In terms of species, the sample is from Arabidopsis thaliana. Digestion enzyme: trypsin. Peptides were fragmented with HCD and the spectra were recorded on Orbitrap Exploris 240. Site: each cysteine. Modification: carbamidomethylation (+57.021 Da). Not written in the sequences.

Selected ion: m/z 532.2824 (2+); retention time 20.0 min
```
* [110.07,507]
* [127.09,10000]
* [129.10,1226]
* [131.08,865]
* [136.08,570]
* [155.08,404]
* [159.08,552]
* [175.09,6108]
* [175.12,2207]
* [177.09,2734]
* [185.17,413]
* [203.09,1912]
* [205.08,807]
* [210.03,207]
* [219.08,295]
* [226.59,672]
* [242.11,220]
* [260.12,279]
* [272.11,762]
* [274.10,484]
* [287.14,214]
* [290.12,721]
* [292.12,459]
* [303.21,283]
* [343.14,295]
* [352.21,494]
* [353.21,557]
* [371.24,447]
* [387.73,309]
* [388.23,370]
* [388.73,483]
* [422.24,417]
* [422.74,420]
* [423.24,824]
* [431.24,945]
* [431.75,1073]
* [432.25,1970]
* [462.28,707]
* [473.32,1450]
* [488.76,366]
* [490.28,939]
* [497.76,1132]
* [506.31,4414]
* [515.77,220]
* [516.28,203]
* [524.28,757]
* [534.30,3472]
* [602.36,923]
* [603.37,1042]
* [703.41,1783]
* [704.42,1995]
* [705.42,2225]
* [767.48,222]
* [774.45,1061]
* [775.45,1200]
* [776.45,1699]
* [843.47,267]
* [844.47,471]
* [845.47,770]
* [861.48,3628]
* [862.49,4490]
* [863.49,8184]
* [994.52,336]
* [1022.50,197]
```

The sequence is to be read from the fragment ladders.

The uncharged mass of the precursor at m/z 532.2824 (2+) is 1062.550 Da.

Series: y; read from: C-terminus; start: water plus a proton (19.018):
y1 175.12: +156.10 = R
y2 303.21: +128.09 = K
y4 473.32: +170.11 = possibly A + V, or G + L/I
y5 602.36: +129.04 = E
y6 703.41: +101.05 = T
y7 774.45: +71.04 = A
y8 861.48: +87.03 = S
End of the y ladder to MH+: 202.08 = possibly A + M, or D + S, or T + T

b series from the N-terminal end, starting value H+ (1.007):
b2 203.09: +202.08 = possibly A + M, or T + T
b3 290.12: +87.03 = S

Partial sequence: <gap 202.08>SATE<gap 170.11>KR.

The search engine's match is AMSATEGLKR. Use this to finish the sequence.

202.08 Da is AM, whose residues add up to 202.078.
170.11 Da is GL, whose residues add up to 170.106.
The whole peptide comes to 1062.549 Da, against 1062.550 measured.

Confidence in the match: 99%
Peaks accounted for: {"y1": 175.12, "y2": 303.21, "y4": 473.32, "y5": 602.36, "y6": 703.41, "y6++": 352.21, "y7": 774.45, "y7++": 387.73, "y8": 861.48, "y8++": 431.24, "b2": 203.09, "b3": 290.12, "y8-H2O": 843.47, "y8-H2O++": 422.24, "b3-H2O": 272.11, "b4-H2O": 343.14, "a2": 175.09, "internal SAT-H2O": 242.11, "internal SAT": 260.12, "y8-H2O++ iso1": 422.74}